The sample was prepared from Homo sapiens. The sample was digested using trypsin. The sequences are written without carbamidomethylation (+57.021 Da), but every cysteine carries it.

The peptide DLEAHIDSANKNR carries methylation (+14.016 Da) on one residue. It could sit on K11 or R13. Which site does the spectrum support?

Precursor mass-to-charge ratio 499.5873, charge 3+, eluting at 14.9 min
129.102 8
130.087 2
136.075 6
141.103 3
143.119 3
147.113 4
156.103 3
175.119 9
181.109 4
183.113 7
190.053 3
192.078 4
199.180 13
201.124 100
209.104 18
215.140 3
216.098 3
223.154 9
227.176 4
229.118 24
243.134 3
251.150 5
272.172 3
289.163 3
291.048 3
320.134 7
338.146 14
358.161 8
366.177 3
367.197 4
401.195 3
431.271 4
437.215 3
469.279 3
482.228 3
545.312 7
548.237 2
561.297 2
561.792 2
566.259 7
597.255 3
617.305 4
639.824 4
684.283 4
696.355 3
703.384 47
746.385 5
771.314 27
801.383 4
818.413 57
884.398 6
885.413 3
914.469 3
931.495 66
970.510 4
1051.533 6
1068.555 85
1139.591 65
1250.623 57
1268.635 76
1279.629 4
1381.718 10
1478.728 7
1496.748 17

The ion evidence from y1+ at 175.119 and y2+ at 289.163 matches a modified K11 and not a modification on R13. Modification site K11, peptide DLEAHIDSANK(me)NR.

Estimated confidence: 90%
Interpreted peaks: 175.119 -> y1+, 289.163 -> y2+, 431.271 -> y3+, 545.312 -> y4+, 703.384 -> y6+, 818.413 -> y7+, 931.495 -> y8+, 1068.555 -> y9+, 1139.591 -> y10+, 1268.635 -> y11+, 1381.718 -> y12+, 229.118 -> b2+, 358.161 -> b3+, 566.259 -> b5+, 801.383 -> y7-NH3+, 401.195 -> y7-NH3++, 914.469 -> y8-NH3+, 1051.533 -> y9-NH3+, 561.297 -> y10-H2O++, 561.792 -> y10-NH3++, 1250.623 -> y11-H2O+, 201.124 -> a2+, 1496.748 -> prec+, 181.109 -> AH-CO internal, 209.104 -> AH internal, 215.140 -> LE-CO internal, 223.154 -> HI-CO internal, 243.134 -> LE internal, 251.150 -> HI internal, 320.134 -> EAH-H2O internal, 338.146 -> EAH internal, 366.177 -> HID internal, 437.215 -> AHID internal